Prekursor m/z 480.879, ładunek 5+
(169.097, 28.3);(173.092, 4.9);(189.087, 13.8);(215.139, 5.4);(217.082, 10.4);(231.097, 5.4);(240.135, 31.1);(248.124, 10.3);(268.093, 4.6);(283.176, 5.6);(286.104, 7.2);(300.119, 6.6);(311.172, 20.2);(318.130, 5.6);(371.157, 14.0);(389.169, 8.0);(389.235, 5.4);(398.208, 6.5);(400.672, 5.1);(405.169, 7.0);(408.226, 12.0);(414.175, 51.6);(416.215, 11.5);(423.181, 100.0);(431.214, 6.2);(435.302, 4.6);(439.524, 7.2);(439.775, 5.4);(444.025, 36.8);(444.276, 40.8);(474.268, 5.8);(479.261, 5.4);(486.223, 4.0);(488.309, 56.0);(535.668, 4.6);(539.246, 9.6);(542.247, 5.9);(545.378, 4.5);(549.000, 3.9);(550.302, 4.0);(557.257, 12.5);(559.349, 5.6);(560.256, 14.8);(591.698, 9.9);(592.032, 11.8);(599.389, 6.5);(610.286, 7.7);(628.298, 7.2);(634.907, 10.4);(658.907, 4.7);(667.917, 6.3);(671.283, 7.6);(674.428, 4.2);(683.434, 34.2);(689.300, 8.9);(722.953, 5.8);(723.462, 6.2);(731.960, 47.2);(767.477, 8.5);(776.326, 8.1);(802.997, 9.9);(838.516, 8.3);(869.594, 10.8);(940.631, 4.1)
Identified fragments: 545.378 -> y(5), 869.594 -> y(8) +PVK, 435.302 -> y(8)^2, 940.631 -> y(9) +A, 599.389 -> y(11)^2 +EK, 634.907 -> y(12)^2 +A, 683.434 -> y(13)^2 +P, 731.960 -> y(14)^2 +P, 488.309 -> y(14)^3, 767.477 -> y(15)^2 +A, 802.997 -> y(16)^2 +A, 535.668 -> y(16)^3, 838.516 -> y(17)^2 +A, 559.349 -> y(17)^3, 591.698 -> y(18)^3 +P, 217.082 -> b(2) +SE, 318.130 -> b(3) +T, 389.169 -> b(4) +A, 486.223 -> b(5) +P, 557.257 -> b(6) +A, 628.298 -> b(7) +A, 674.428 -> y(13)-H2O^2, 722.953 -> y(14)-H2O^2, 300.119 -> b(3)-H2O, 371.157 -> b(4)-H2O, 539.246 -> b(6)-H2O, 610.286 -> b(7)-H2O, 189.087 -> a(2), 240.135 -> APA internal, 311.172 -> APAA internal, 408.226 -> PAAPA internal, 479.261 -> PAAPAA internal, 592.032 -> y(18)^3 iso1
Rank 1: SETAPAAPAAAPPAEKAPVKKKAAK 0.99
Calculated mass: 2399.3536 Da; Matched intensity: 49%; Source protein: Histone H1.2 (H1-2, P16403); Organism: Homo sapiens; Order not fixed by the main ion series: S1-E2, E15-K16, P18-K20, K21-K25

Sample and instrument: This sample is of Homo sapiens origin. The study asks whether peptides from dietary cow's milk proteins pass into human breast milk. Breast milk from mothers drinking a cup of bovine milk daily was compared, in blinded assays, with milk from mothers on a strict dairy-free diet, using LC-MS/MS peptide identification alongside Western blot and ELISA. The sample: material: breast milk. Proteins were digested with trypsin. Fragmented using HCD.